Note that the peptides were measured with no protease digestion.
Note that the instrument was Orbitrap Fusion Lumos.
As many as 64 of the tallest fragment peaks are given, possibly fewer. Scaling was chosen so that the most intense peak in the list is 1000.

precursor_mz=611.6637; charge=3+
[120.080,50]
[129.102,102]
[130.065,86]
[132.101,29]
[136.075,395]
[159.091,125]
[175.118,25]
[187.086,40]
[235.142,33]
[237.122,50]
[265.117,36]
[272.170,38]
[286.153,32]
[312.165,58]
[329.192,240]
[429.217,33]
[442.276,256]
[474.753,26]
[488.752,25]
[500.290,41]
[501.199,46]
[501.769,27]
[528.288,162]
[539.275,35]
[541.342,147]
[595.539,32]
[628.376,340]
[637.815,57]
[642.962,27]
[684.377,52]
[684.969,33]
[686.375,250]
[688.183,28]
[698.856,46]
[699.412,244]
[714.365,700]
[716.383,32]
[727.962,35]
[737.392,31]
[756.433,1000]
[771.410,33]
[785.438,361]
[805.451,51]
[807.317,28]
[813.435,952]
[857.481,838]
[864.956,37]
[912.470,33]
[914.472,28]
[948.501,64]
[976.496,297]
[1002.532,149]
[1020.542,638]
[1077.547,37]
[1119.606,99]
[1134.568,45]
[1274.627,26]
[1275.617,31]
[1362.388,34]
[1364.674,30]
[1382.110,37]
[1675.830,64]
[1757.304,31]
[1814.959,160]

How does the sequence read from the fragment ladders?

A neutral mass of 1831.969 Da follows from the precursor at m/z 611.6637 with charge 3+.

y ladder, starting at 19.018 for water plus a proton, read from the C-terminus:
y1 175.118: +156.100 = R
y2 272.170: +97.052 = P
y3 329.192: +57.022 = G
y4 442.276: +113.084 = L/I
y5 541.342: +99.066 = V
y6 628.376: +87.034 = S
y7 699.412: +71.036 = A
y8 756.433: +57.021 = G
y9 857.481: +101.048 = T
y10 1020.542: +163.061 = Y
y11 1119.606: +99.064 = V
Subtract the last y ion from the whole peptide (MH+): 713.37 = residues not identified by this step

b series, read from the N-terminus, starting from a proton (1.007):
b? 429.217: +428.210 = residues not identified by this step
b? 528.288: +99.071 = V
b? 714.365: +186.077 = W
b? 813.435: +99.070 = V
b? 976.496: +163.061 = Y
b? 1077.547: +101.051 = T
b? 1134.568: +57.021 = G

So far the sequence reads (428.210 Da)VWVYTGASVLGPR, with masses in place of the unread parts. I and L are not distinguished.

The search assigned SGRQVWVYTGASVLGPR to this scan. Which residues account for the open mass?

428.210 Da is SGRQ, whose residues add up to 428.213.
Total: 1831.969 Da calculated, 1831.969 Da from the precursor.

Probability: 0.99
Peaks accounted for: 136.08 immonium Y; 159.09 immonium W; 175.12 y1; 237.12 int(YT-CO); 265.12 int(YT); 272.17 y2; 286.15 int(VW); 312.17 y3-NH3; 329.19 y3; 429.22 b4; 442.28 y4; 488.75 b8(2+); 500.29 a5; 501.77 y10-H2O(2+); 528.29 b5; 539.28 b9(2+); 541.34 y5; 628.38 y6; 637.82 b12-H2O(2+); 686.38 a6; 699.41 y7; 714.37 b6; 756.43 y8; 785.44 a7; 813.44 b7; 857.48 y9; 864.96 y16-NH3(2+); 948.50 a8; 976.50 b8; 1002.53 y10-H2O; 1020.54 y10; 1077.55 b9; 1119.61 y11; 1134.57 b10; 1274.63 b12-H2O; 1275.62 b12-NH3